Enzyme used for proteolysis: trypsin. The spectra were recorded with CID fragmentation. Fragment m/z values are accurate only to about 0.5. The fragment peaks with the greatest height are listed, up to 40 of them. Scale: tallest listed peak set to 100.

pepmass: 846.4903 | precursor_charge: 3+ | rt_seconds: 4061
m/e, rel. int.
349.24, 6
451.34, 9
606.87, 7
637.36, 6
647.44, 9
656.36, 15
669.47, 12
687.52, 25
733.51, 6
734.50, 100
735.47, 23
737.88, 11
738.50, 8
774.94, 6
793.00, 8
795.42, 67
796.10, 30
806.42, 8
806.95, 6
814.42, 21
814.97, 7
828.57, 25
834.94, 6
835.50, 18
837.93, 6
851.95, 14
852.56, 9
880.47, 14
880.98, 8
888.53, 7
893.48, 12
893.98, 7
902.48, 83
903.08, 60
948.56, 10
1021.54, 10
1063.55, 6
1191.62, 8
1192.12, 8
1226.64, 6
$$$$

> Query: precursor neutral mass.
2536.449 Da, which is the difference m/z − 1.00728 multiplied by 3.

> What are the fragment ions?
y1+ (451.34); y3+ (637.36); y4+ (734.50); y5+ (835.50); y6+ (948.56); y7+ (1063.55); y8+ (1226.64); b6++ (606.87); b7++ (656.36); b8++ (737.88); b9++ (795.42); b10++ (851.95); b11++ (902.48); b7-H2O++ (647.44); b11-H2O++ (893.48); y4+ isotope (735.47)

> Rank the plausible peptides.
[+304.2071]-K[+304.2071]LSSTSVYDLTPGEK[+304.2071] (firm)

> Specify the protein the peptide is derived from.
Bromodomain adjacent to zinc finger domain protein 1A (BAZ1A, Q9NRL2), residues 599 to 613.